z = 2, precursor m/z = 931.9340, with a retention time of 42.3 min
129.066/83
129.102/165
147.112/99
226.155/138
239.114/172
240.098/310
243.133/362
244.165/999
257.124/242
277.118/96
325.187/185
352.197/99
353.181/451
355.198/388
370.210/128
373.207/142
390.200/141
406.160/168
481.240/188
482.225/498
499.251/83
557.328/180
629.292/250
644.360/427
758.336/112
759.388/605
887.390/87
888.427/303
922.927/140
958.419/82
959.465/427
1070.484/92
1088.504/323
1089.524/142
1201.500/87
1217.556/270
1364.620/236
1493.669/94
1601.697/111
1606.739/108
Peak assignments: 147.112 y1, 244.165 y2, 373.207 y3, 557.328 y5, 644.360 y6, 759.388 y7, 888.427 y8, 959.465 y9, 1088.504 y10, 1217.556 y11, 1364.620 y12, 1493.669 y13, 1606.739 y14, 257.124 b2, 370.210 b3, 499.251 b4, 129.102 y1-H2O, 226.155 y2-H2O, 355.198 y3-H2O, 239.114 b2-H2O, 240.098 b2-NH3, 352.197 b3-H2O, 353.181 b3-NH3, 481.240 b4-H2O, 482.225 b4-NH3, 629.292 b5-NH3, 758.336 b6-NH3, 958.419 b8-NH3, 1201.500 b10-H2O, 1601.697 b14-H2O, 922.927 p-H2O++, 243.133 LE internal, 277.118 EF internal, 390.200 LEF internal, 406.160 EFE internal
Best match: QQLEFEEAEN(deam)SALEPK, very strong
PTMs: deamidation on N10; Calculated monoisotopic mass: 1861.8582 Da; Share of listed intensity explained: 94%; Bonds covered: 13 of 15; Protein: Disintegrin and metalloproteinase domain-containing protein 21 (ADAM21, Q9UKJ8); Protein positions: 183-198; Taxon: Homo sapiens; Observed mass: 1861.853 Da; Order taken from the database: A12-L13

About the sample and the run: The sample was taken from Homo sapiens. Protein cleavage by trypsin. The experiment used HCD for fragmentation.